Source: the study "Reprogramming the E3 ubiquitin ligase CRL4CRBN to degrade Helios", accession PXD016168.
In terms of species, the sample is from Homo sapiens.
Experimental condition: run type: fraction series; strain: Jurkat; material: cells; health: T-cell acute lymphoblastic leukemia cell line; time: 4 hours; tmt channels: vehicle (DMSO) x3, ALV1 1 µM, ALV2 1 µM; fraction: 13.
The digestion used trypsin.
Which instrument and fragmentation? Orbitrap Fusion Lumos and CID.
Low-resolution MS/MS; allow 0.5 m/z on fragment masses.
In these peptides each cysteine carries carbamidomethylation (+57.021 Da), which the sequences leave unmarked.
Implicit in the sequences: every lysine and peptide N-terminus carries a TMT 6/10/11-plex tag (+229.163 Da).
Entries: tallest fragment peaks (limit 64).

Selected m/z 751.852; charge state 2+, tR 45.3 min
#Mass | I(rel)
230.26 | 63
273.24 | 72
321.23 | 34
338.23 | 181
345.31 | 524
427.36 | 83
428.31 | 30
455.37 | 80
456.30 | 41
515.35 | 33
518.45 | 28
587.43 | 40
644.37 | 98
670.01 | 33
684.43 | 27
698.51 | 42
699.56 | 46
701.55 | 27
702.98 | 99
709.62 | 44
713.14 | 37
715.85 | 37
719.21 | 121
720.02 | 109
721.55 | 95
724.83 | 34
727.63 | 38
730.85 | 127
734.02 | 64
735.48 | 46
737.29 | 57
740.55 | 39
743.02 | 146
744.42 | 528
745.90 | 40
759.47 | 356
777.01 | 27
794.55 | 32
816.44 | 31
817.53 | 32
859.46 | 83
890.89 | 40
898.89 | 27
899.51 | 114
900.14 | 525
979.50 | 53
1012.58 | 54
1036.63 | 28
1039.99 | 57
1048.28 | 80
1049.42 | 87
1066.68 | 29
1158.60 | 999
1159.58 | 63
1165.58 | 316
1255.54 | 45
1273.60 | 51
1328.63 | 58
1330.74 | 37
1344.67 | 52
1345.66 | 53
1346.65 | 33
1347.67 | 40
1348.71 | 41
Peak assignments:
ion	m/z
y2-NH3	321.23
y2	338.23
b1	345.31
b3	515.35
b4	644.37
parent-H2O++	743.02
y6	744.42
b5	759.47
b6	816.44
y7	859.46
b7	979.50
b8	1036.63
y10	1158.60
y10 isotope	1159.58
b9	1165.58
b10	1328.63
What it could be:
* N[+0.9840]GLEDGYGEYR, probability 99%
Bond coverage: 9 of 10 | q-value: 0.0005 | Protein match: Alsin (ALS2, Q96Q42) | Taxon: Homo sapiens | Neutral mass: 1501.689 Da | Residues whose order the peaks leave open: G2-L3